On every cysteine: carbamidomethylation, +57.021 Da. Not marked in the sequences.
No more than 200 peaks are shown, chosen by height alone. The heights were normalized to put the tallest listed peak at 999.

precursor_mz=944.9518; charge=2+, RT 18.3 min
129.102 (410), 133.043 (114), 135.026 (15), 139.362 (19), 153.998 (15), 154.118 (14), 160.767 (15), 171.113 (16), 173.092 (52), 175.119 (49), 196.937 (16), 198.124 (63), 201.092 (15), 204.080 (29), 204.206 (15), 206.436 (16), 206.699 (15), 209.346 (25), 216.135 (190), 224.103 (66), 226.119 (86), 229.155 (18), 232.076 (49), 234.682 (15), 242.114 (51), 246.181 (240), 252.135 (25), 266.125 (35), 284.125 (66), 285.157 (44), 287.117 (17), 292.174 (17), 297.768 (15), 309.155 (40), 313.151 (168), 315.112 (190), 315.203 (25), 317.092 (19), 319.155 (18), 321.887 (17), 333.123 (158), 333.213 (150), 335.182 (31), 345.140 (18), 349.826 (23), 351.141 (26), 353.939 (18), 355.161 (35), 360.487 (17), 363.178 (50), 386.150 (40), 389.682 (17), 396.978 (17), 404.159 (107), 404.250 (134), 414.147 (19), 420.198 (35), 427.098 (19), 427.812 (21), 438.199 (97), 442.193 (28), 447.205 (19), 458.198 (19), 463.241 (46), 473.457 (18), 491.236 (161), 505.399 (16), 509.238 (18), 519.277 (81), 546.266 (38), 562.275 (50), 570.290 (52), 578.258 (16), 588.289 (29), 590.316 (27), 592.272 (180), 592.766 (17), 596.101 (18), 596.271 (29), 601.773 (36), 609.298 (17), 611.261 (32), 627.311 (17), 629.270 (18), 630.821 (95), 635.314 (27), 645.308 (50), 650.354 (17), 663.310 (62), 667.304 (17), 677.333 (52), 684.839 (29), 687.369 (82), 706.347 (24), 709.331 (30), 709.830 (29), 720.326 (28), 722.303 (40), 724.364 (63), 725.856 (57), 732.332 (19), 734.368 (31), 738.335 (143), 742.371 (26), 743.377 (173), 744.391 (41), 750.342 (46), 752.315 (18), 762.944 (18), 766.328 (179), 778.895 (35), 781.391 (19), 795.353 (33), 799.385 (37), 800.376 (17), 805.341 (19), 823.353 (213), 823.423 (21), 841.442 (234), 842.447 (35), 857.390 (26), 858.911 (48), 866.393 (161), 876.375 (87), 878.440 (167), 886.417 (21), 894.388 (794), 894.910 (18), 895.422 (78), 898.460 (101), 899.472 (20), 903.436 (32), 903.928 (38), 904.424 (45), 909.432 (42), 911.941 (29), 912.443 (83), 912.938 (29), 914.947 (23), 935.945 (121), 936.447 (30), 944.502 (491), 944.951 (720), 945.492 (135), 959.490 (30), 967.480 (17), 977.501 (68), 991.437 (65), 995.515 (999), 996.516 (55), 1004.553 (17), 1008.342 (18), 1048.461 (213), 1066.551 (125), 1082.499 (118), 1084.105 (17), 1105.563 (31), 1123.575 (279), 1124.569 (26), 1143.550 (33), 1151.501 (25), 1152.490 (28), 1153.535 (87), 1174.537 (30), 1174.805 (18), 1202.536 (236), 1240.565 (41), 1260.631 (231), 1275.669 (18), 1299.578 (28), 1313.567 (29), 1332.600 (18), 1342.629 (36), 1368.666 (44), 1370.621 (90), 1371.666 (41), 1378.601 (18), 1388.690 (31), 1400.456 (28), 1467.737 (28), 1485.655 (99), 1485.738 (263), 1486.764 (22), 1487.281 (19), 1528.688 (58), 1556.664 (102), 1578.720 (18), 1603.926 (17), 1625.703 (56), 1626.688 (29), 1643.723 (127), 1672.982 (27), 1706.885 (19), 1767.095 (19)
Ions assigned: y11 at 995.515, b9 at 894.388, parent²⁺ at 944.951, y13 at 1123.575, y16 at 1485.738, y2 at 246.181, b13 at 1202.536, y9 at 841.442, y14 at 1260.631, b11 at 1048.461, b8 at 823.353, b3-H2O at 315.112, int SK at 216.135, b7 at 766.328, y16²⁺ at 743.377, a9 at 866.393, int PQHGA at 491.236, b3 at 333.123, y3 at 333.213, a7 at 738.335, y4 at 404.250, b18 at 1643.723, y12 at 1066.551, parent-H2O²⁺ at 935.945, imm. C(cam) at 133.043, b4 at 404.159, y10 at 898.460, b16 at 1485.655, int PGPAD at 438.199, y14²⁺ at 630.821, b15 at 1370.621, b9-H2O at 876.375, int PQ at 226.119, y7 at 687.369, y5 at 519.277, y11-H2O at 977.501, int PAD at 284.125, b10 at 991.437, int PQ-CO at 198.124, b18-H2O at 1625.703, y11 13C at 996.516, int PADASK at 570.290, b2 at 173.092, int PQH at 363.178, int CA at 232.076, y18²⁺ at 858.911, y19²⁺ at 909.432, y15-NH3 at 1371.666, y8 at 744.391, b4-H2O at 386.150, int PGPG at 309.155, b13²⁺ at 601.773, a15 at 1342.629, int QH at 266.125, y9 13C at 842.447, y17²⁺ at 778.895, int PADA at 355.161, int PQHG at 420.198, a8 at 795.353, b6-H2O at 611.261, y13-H2O at 1105.563, y16-H2O²⁺ at 734.368, y15 at 1388.690, parent-H2O²⁺ 13C at 936.447, a13 at 1174.537, int CA-CO at 204.080, int PQHGAP at 588.289, y16-H2O at 1467.737, b14 at 1299.578, int PADAS at 442.193, y6 at 590.316, y13 13C at 1124.569, int PGP at 252.135, y3-H2O at 315.203, y9-H2O at 823.423, b19²⁺ at 886.417, b8-H2O at 805.341, b6 at 629.270, int PGPADA at 509.238, y2-NH3 at 229.155, int ADAS at 345.140, b13-H2O²⁺ at 592.766
Rank 1: ATCAPQHGAPGPGPADASKV
Chance of being right: 0.99
Modified residues: only the fixed ones
Matched intensity: 66%
Organism: Homo sapiens
Observed mass: 1887.889 Da

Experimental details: The biological source of the sample is Homo sapiens. Sample details: clinical group: histologically normal; time: adult; material: natural killer cells; extract: basic reversed-phase peptide fractionation; method: basic reversed-phase fractionation, LTQ Orbitrap Elite; fraction: 01. Peptides were fragmented with HCD.